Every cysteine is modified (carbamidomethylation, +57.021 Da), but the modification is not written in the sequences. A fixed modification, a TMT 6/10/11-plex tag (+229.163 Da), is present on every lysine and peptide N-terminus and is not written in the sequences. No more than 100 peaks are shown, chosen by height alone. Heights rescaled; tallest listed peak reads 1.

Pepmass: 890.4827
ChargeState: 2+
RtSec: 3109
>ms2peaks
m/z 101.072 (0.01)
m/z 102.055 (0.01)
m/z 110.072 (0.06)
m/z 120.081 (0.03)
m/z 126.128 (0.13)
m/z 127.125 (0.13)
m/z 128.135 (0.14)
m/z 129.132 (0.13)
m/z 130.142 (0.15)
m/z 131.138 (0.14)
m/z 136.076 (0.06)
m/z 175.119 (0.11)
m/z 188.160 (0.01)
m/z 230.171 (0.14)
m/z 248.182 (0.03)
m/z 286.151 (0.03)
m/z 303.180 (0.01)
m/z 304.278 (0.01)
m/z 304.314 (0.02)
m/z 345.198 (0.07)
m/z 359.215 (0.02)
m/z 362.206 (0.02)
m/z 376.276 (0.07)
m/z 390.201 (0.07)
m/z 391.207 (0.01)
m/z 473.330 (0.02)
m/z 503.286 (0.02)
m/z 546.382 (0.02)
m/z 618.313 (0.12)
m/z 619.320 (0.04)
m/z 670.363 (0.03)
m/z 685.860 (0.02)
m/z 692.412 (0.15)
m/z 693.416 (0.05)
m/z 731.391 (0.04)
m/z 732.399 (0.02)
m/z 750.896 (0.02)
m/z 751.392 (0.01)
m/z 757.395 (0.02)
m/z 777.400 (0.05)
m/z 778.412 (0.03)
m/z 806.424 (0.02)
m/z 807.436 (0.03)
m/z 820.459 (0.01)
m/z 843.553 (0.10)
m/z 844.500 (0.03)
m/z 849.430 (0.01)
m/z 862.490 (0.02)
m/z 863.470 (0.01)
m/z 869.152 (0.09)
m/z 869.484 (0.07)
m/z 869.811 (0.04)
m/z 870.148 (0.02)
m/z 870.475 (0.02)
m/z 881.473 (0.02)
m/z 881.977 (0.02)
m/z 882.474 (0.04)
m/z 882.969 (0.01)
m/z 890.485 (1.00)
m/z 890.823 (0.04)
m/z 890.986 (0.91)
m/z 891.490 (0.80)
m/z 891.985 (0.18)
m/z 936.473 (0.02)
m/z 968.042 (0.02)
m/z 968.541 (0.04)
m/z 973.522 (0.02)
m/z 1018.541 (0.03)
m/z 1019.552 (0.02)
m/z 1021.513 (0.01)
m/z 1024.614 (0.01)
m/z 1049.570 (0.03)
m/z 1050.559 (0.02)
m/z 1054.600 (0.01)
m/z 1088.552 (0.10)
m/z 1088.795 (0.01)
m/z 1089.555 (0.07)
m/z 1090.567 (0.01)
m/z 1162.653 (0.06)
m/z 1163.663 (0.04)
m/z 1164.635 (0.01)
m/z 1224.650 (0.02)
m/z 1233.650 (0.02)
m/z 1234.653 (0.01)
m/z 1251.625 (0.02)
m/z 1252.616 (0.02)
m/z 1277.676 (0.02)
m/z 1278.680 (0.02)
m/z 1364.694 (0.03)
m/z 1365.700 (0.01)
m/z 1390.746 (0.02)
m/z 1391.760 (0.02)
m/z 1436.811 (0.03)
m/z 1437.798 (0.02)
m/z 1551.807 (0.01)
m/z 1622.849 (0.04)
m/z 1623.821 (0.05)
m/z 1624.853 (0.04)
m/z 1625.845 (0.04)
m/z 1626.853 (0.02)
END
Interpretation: CLDILEDYLIQR (confidence 99%)
Modifications: only the fixed ones
Chemical formula: C76[13C]4H131N18[15N]O24S
Theoretical neutral mass: 1778.9440 Da
Backbone bonds with an ion: 11 of 11
Precursor neutral mass: 1778.951 Da
Stretches of unproven order: none
Identified fragments:
101.072  imm. Q
102.055  imm. E
126.128  reporter ion
127.125  reporter ion
128.135  reporter ion
129.132  reporter ion
130.142  reporter ion
131.138  reporter ion
136.076  imm. Y
175.119  y(1)
230.171  cleaved tag
286.151  y(2)-NH3
303.180  y(2)
362.206  a(1)
390.201  b(1)
391.207  b(1) 13C
503.286  b(2)
618.313  b(3)
619.320  b(3) 13C
692.412  y(5)
693.416  y(5) 13C
731.391  b(4)
732.399  b(4) 13C
807.436  y(6)
881.473  parent-H2O 2+
881.977  parent-NH3 2+
882.474  parent-NH3 2+ 13C
882.969  parent-NH3 2+ 13C2
890.485  parent 2+
890.986  parent 2+ 13C
891.490  parent 2+ 13C2
891.985  parent 2+ 13C3
936.473  y(7)
973.522  b(6)
1049.570  y(8)
1088.552  b(7)
1089.555  b(7) 13C
1090.567  b(7) 13C2
1162.653  y(9)
1163.663  y(9) 13C
1251.625  b(8)
1277.676  y(10)
1278.680  y(10) 13C
1364.694  b(9)
1365.700  b(9) 13C
1390.746  y(11)
1391.760  y(11) 13C

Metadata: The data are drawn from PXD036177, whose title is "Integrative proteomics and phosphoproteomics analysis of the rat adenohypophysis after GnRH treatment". In terms of species, the sample is from Rattus norvegicus. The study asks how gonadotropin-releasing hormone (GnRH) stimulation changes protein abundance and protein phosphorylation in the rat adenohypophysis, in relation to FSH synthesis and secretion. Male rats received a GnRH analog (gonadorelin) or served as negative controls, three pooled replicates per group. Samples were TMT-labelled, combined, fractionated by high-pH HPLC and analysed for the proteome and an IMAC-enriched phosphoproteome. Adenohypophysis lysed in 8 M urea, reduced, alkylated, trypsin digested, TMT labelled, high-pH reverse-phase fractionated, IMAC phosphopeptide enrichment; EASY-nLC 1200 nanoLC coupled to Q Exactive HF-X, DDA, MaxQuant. Experimental condition: material: adenohypophysis; multiplexed conditions: negative control and GnRH (gonadorelin) treated. The peptides result from digestion with trypsin. Fragmentation mode: HCD.